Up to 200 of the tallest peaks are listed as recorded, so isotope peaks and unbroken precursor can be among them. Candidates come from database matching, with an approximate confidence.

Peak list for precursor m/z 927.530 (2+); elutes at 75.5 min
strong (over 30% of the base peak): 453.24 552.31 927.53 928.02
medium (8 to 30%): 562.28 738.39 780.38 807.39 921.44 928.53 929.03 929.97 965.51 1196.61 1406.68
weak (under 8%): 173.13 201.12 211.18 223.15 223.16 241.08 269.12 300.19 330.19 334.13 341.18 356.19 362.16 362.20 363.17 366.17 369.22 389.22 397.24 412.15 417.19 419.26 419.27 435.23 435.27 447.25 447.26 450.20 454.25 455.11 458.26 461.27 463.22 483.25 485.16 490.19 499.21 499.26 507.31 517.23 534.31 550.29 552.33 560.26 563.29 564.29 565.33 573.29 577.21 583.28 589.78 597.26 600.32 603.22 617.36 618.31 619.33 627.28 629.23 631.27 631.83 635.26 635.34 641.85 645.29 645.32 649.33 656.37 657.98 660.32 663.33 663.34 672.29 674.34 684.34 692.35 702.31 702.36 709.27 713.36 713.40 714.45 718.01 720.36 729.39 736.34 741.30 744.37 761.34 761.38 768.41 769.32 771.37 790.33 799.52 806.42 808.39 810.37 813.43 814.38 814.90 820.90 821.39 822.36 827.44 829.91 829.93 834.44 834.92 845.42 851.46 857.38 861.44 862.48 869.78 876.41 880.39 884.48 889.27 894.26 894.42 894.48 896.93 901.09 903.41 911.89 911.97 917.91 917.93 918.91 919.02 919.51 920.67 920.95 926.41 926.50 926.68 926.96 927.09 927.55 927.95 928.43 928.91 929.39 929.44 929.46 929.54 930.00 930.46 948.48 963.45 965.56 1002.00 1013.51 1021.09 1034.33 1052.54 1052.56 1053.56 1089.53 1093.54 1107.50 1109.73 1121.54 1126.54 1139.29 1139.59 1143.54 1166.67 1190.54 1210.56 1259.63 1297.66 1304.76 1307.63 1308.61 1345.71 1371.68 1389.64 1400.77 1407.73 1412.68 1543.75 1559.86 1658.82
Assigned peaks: 362.20 y3, 435.27 b4, 458.26 y4-NH3, 550.29 b5, 713.36 b6, 919.02 prec-NH3^2, 927.53 prec^2, 928.02 prec^2 M+1, 928.53 prec^2 M+2, 929.03 prec^2 M+3, 1166.67 b10, 1304.76 y11
Sequences that fit:
- HIALDYVLQINVLQSK	0.60

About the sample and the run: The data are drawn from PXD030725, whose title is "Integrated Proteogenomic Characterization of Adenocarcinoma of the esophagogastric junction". The sample material stems from Homo sapiens. Recorded for this sample: material: esophagogastric junction tissue. Peptides were generated by digestion with trypsin. Source instrument: autoflex.